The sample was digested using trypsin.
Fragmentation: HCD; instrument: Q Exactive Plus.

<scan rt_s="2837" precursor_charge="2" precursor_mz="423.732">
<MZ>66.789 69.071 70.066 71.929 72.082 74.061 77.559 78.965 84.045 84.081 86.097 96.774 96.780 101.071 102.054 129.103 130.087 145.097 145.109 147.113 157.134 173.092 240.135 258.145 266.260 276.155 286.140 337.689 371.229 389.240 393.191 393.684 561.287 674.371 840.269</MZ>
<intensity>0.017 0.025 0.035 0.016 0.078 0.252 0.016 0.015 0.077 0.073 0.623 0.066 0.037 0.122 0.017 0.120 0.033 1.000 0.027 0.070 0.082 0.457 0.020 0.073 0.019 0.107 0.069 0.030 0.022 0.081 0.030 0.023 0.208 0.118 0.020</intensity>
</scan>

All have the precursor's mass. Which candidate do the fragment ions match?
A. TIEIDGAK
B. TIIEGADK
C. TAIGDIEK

C.

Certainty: almost certain, 99%
Fragment ions:
147.113: y(1) +K
276.155: y(2) +E
389.240: y(3) +I
561.287: y(5) +GD
674.371: y(6) +I
337.689: y(6)(2+)
173.092: b(2) +TA
129.103: y(1)-H2O
130.087: y(1)-NH3
258.145: y(2)-H2O
371.229: y(3)-H2O
74.061: a(1)
145.097: a(2)
286.140: internal-IGD
84.045: imm(E-H2O)
84.081: imm(K-NH3)
86.097: imm(L/I)
102.054: imm(E)